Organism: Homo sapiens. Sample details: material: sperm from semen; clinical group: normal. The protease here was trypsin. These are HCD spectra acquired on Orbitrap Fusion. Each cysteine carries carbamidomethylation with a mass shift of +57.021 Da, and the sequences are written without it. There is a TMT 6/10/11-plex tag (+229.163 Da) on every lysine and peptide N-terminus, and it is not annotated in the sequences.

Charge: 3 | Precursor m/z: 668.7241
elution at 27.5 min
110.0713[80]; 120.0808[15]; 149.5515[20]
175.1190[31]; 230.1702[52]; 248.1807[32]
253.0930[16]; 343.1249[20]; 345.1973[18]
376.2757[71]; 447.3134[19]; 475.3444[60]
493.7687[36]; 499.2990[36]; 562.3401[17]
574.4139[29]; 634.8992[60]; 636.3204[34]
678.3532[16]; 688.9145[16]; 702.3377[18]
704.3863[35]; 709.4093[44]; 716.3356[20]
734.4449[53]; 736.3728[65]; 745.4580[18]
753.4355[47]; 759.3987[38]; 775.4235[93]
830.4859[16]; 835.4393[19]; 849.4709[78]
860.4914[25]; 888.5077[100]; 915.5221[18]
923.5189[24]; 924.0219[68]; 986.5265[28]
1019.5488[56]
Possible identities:
#1 DLYDVLAKEPVQR: confident
Modifications: only the fixed ones
Elemental formula: C85[13C]8H152N20[15N]2O26
Calculated mass: 2003.1457 Da
Precursor error: +2.4 ppm
Measured neutral mass: 2003.150 Da
Fragment matches:
110.0713[80] <unassigned>; 120.0808[15] <unassigned>; 149.5515[20] <unassigned>
175.1190[31] <y1+>; 230.1702[52] <intact tag>; 248.1807[32] <unassigned>
253.0930[16] <unassigned>; 343.1249[20] <unassigned>; 345.1973[18] <b1+>
376.2757[71] <unassigned>; 447.3134[19] <unassigned>; 475.3444[60] <unassigned>
493.7687[36] <unassigned>; 499.2990[36] <y4+>; 562.3401[17] <unassigned>
574.4139[29] <unassigned>; 634.8992[60] <y9++>; 636.3204[34] <unassigned>
678.3532[16] <unassigned>; 688.9145[16] <b8++>; 702.3377[18] <unassigned>
704.3863[35] <unassigned>; 709.4093[44] <unassigned>; 716.3356[20] <unassigned>
734.4449[53] <unassigned>; 736.3728[65] <b4+>; 745.4580[18] <unassigned>
753.4355[47] <b9++>; 759.3987[38] <unassigned>; 775.4235[93] <unassigned>
830.4859[16] <y12++>; 835.4393[19] <b5+>; 849.4709[78] <unassigned>
860.4914[25] <unassigned>; 888.5077[100] <unassigned>; 915.5221[18] <b12++>
923.5189[24] <unassigned>; 924.0219[68] <unassigned>; 986.5265[28] <unassigned>
1019.5488[56] <unassigned>
Probable second peptide in the scan: MLTEAIMHDCVVK/3 at m/z 669.03, with 376.2757 [y1+]; 475.3444 [y2+]; 574.4139 [y3+]; 704.3863 [b4+]; 734.4449 [y4+]; 775.4235 [b5+]; 849.4709 [y5+]; 888.5077 [b6+]; 986.5265 [y6+]; 1019.5488 [b7+]